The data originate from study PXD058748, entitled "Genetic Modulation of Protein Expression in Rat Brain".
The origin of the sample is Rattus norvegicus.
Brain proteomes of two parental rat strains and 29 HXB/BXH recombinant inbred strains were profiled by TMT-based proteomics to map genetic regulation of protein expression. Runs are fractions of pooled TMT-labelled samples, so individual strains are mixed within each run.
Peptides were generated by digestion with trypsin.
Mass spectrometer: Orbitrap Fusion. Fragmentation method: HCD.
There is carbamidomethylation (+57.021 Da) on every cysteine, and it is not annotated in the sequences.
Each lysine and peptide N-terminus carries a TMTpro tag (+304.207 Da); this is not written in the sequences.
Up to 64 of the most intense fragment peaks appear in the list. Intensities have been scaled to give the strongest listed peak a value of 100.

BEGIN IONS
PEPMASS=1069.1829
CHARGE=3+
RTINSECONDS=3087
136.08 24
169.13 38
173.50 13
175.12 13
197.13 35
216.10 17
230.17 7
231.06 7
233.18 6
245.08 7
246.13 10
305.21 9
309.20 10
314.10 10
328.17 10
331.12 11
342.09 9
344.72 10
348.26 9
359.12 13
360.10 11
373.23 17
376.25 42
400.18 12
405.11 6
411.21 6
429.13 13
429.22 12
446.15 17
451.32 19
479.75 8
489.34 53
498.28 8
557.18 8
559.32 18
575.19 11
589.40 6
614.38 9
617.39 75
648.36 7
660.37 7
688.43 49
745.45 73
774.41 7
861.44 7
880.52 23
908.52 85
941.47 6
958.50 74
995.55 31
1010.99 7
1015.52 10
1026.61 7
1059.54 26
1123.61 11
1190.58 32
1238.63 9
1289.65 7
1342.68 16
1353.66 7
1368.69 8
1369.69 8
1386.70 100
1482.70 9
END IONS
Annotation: 1386.70: y13-CH4SO, 908.52: b6, 617.39: b3, 745.45: b5, 489.34: b2, 688.43: b4, 376.25: b1, 169.13: PV-CO internal, 197.13: PV internal, 1190.58: y11-CH4SO, 995.55: b7, 136.08: Y immonium, 880.52: a6, 559.32: y5-H2O, 216.10: SQ internal, 446.15: SQDD internal, 359.12: QDD internal, 175.12: y1, 400.18: TPSN internal, 331.12: SQD internal, 1123.61: b8, 360.10: DDE internal, 348.26: a1, 1482.70: b11, 342.09: DDE-H2O internal, 1238.63: b9, 305.21: whole tag, 1289.65: y12-CH4SO, 231.06: DD internal, 1353.66: b10, 245.08: DE internal, 405.11: DEC internal, 589.40: a3
Peptide matches:
1) AIQAGYSQDDECIPVM[+15.9949]TPSNMTSTIR 50%
2) AIQAGYSQDDECIPVMTPSNM[+15.9949]TSTIR 40%
Positional isomers that this scan does not fully resolve.
Taxon: Rattus norvegicus | Observed mass: 3204.527 Da